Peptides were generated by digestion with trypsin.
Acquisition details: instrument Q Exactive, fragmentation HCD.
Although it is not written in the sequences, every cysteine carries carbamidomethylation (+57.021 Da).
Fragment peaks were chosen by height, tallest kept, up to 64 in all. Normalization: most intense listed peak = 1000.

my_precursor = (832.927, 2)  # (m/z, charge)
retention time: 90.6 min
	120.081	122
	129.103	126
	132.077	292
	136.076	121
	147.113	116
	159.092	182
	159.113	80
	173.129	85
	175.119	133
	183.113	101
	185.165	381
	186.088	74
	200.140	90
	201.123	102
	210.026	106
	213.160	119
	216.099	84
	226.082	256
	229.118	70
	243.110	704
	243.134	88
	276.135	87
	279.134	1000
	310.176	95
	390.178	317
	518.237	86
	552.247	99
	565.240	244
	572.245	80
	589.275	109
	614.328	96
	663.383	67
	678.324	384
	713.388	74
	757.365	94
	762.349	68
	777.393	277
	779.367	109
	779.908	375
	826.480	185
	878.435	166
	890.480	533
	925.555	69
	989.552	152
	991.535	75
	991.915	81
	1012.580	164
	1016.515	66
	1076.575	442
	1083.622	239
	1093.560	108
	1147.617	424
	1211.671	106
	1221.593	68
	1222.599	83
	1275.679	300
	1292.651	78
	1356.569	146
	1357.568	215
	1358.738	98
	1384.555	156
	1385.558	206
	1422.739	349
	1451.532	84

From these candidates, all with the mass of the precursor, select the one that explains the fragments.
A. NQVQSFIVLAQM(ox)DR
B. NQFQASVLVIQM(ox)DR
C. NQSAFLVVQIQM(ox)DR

B, that is, NQFQASVLVIQM(ox)DR. Match counts for b and y ions: 4 for A, 14 for B and 5 for C.

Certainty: 99%
Explained peaks:
m/z 120.081: imm. F
m/z 175.119: y1
m/z 185.165: internal VL-CO
m/z 213.160: internal VL
m/z 226.082: b2-NH3
m/z 243.110: b2
m/z 276.135: internal QF
m/z 390.178: b3
m/z 518.237: b4
m/z 565.240: y4
m/z 572.245: b5-NH3
m/z 589.275: b5
m/z 614.328: y5-CH4SO
m/z 678.324: y5
m/z 757.365: b7-H2O
m/z 777.393: y6
m/z 826.480: y7-CH4SO
m/z 890.480: y7
m/z 925.555: y8-CH4SO
m/z 989.552: y8
m/z 1012.580: y9-CH4SO
m/z 1076.575: y9
m/z 1083.622: y10-CH4SO
m/z 1147.617: y10
m/z 1211.671: y11-CH4SO
m/z 1275.679: y11
m/z 1358.738: y12-CH4SO
m/z 1422.739: y12